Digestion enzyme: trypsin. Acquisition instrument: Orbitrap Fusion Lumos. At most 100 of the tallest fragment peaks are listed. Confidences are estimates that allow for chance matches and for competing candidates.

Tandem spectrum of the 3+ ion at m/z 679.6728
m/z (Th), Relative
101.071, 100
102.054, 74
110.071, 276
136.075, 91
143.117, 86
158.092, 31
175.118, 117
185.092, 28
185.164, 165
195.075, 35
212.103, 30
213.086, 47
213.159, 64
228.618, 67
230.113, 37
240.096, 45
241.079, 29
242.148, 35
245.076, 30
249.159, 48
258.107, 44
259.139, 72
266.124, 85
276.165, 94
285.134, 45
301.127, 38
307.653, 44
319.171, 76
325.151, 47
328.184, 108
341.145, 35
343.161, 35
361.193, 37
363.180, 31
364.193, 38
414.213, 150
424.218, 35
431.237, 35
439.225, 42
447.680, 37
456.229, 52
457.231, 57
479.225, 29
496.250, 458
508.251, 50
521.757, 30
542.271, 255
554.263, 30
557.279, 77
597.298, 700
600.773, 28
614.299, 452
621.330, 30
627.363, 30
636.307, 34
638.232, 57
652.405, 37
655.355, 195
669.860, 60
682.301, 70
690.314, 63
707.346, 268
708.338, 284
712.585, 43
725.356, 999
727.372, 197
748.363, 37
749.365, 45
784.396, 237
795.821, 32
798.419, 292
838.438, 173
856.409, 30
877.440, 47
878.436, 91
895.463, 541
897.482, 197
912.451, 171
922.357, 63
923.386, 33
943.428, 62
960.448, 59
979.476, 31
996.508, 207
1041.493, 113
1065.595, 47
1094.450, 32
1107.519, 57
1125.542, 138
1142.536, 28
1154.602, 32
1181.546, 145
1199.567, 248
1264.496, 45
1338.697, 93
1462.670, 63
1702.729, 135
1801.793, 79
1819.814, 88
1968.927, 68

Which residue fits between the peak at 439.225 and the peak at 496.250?
The match is glycine (G): gap 57.025, residue mass 57.021.

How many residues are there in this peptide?
Residues: 17.

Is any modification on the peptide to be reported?
No, there is none to report.

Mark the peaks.
m/z 101.07: immonium Q
m/z 102.05: immonium E
m/z 110.07: immonium H
m/z 136.08: immonium Y
m/z 158.09: y1-NH3
m/z 175.12: y1
m/z 212.10: int. QT-H2O
m/z 230.11: int. QT
m/z 240.10: int. EQ-H2O
m/z 242.15: int. QL
m/z 249.16: a2
m/z 258.11: int. EQ
m/z 259.14: b2-H2O
m/z 266.12: int. HQ
m/z 276.17: y2
m/z 301.13: int. YH
m/z 319.17: b5-H2O^2
m/z 328.18: b5^2
m/z 363.18: y6^2
m/z 414.21: b3
m/z 439.23: y3
m/z 479.23: y4-NH3
m/z 496.25: y4
m/z 508.25: int. HQLE
m/z 542.27: b4
m/z 597.30: y5
m/z 627.36: a5
m/z 655.36: b5
m/z 707.35: y6-H2O
m/z 708.34: y6-NH3
m/z 725.36: y6
m/z 748.36: y13^2
m/z 784.40: b6
m/z 838.44: y7
m/z 877.44: y8-H2O
m/z 878.44: y8-NH3
m/z 895.46: y8
m/z 912.45: b7
m/z 979.48: y9-NH3
m/z 996.51: y9
m/z 1041.49: b8
m/z 1125.54: y10
m/z 1142.54: b9
m/z 1181.55: b10-H2O
m/z 1199.57: b10

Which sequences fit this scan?
LYHQLEQETGIQTGYTR (0.99)

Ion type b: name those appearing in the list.
b3, b4, b5, b6, b7, b8, b9 and b10.

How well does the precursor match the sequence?
Theoretical m/z 679.6727; mass error +0.1 ppm.

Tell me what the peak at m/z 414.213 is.
m/z 414.213 is b3: the first 3 residues (LYH), charge 1+.